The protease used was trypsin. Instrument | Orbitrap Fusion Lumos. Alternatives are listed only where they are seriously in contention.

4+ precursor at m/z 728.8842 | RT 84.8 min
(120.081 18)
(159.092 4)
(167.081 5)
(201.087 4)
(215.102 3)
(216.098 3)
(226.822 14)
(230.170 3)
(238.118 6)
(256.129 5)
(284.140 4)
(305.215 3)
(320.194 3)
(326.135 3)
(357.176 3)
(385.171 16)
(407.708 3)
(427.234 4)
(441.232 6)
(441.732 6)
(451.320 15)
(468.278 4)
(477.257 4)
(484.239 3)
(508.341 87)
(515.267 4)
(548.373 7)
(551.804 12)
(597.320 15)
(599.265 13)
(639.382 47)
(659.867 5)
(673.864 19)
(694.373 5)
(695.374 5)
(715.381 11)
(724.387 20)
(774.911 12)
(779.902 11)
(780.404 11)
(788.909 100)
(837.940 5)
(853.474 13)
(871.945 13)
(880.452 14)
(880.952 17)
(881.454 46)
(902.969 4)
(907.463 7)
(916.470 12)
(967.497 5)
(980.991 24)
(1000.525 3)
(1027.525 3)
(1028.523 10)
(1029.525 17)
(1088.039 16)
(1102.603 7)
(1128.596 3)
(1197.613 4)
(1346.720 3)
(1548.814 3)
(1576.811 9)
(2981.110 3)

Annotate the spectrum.
451.32 -> y1 +K[TMTpro]; 508.34 -> y2 +G; 639.38 -> y3 +M; 320.19 -> y3 2+; 853.47 -> y5 +DV; 1102.60 -> b6; 551.80 -> b6 2+; 1346.72 -> b8 +PF; 673.86 -> b8 2+; 724.39 -> b9 2+ +T; 1576.81 -> b10 +E; 788.91 -> b10 2+; 880.95 -> b12 2+ +PS; 916.47 -> b13 2+ +A; 980.99 -> b14 2+ +E; 1088.04 -> b16 2+ +VD; 715.38 -> b9-H2O 2+; 779.90 -> b10-H2O 2+; 871.95 -> b12-H2O 2+; 907.46 -> b13-H2O 2+; 1548.81 -> a10; 201.09 -> internal AE; 215.10 -> internal VD; 238.12 -> internal PSA-H2O; 256.13 -> internal PSA; 385.17 -> internal EPSA; 484.24 -> internal PSAEV; 599.27 -> internal PSAEVD; 120.08 -> Imm-F; 305.22 -> intact tag; 780.40 -> b10-H2O 2+ M+1

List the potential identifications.
[TMTpro]-FRPSYFPFTEPSAEVDVMGK[TMTpro]
Match confidence: very strong, 99%